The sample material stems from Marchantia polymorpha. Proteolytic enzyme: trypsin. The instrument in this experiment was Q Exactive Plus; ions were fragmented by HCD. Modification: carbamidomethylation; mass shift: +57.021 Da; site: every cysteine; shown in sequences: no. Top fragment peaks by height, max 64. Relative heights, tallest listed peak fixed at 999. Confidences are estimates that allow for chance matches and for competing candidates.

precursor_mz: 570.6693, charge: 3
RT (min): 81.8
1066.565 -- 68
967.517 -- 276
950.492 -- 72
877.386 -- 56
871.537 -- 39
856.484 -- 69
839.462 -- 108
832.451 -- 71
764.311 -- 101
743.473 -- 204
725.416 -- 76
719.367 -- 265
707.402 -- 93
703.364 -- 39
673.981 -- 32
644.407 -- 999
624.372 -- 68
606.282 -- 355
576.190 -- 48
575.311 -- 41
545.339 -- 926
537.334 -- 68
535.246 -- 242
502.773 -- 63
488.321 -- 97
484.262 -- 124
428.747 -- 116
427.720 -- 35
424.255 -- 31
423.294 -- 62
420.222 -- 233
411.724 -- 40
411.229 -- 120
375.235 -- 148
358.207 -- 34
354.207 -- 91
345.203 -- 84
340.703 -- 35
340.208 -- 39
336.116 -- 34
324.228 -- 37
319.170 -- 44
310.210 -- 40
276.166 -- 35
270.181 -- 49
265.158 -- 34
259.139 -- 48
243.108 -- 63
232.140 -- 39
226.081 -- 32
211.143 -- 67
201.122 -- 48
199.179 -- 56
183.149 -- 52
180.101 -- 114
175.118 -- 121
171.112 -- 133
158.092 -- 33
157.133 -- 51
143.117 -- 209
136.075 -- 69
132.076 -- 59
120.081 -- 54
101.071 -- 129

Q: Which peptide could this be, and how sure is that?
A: IPIVNSTNQVVGIVTR (99%)

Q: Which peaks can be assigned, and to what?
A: 101.071 (Imm-Q), 143.117 (int(GI-CO)), 158.092 (y(1)-NH3), 171.112 (int(GI)), 175.118 (y(1)), 183.149 (a(2)), 201.122 (int(VT)), 211.143 (b(2)), 243.108 (int(NQ)), 259.139 (y(2)-NH3), 270.181 (int(VGI)), 276.166 (y(2)), 310.210 (int(PIV)), 324.228 (b(3)), 358.207 (y(3)-NH3), 375.235 (y(3)), 423.294 (b(4)), 424.255 (int(PIVN)), 488.321 (y(4)), 537.334 (b(5)), 545.339 (y(5)), 624.372 (b(6)), 644.407 (y(6)), 707.402 (b(7)-H2O), 725.416 (b(7)), 743.473 (y(7)), 839.462 (b(8)), 871.537 (y(8)), 950.492 (b(9)-NH3), 967.517 (b(9))